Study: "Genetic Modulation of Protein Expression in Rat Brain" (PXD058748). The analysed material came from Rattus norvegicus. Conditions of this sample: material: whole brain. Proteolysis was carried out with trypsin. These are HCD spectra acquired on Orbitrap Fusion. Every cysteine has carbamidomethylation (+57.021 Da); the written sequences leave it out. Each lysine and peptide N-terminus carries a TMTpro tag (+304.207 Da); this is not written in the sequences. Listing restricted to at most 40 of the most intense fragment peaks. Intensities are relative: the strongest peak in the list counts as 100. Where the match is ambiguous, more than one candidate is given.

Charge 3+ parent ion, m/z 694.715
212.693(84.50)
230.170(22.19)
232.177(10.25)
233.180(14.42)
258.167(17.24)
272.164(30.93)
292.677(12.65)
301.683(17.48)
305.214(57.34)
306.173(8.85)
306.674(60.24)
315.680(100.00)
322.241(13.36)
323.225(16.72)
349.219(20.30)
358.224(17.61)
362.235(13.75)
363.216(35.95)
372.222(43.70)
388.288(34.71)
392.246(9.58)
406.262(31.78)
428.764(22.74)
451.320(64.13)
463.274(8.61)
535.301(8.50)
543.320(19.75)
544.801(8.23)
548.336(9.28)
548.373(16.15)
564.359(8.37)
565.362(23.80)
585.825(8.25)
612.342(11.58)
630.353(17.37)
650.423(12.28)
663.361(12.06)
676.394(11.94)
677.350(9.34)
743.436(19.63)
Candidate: THSLLSSGTAEENK, firm, 99%
Formula: C76[13C]14H150N20[15N]4O31
Theoretical neutral mass: 2081.1250 Da
Bond coverage: 7 of 13
Protein match: WD repeat domain, phosphoinositide interacting 1 (Wipi1, A0A8L2Q1U4)
Protein's organism: Rattus norvegicus
Observed mass: 2081.123 Da
Assignments:
b2(2+): 272.164
tag ion: 305.214
b3-H2O(2+): 306.674
b3(2+): 315.680
b4-H2O(2+): 363.216
b4(2+): 372.222
b1: 406.262
b5(2+): 428.764
y1: 451.320
b6-H2O(2+): 463.274
b8-H2O(2+): 535.301
b2: 543.320
y2-NH3: 548.336
y2: 565.362
b9-H2O(2+): 585.825
b3-H2O: 612.342
b3: 630.353
y3-H2O: 676.394
b4: 743.436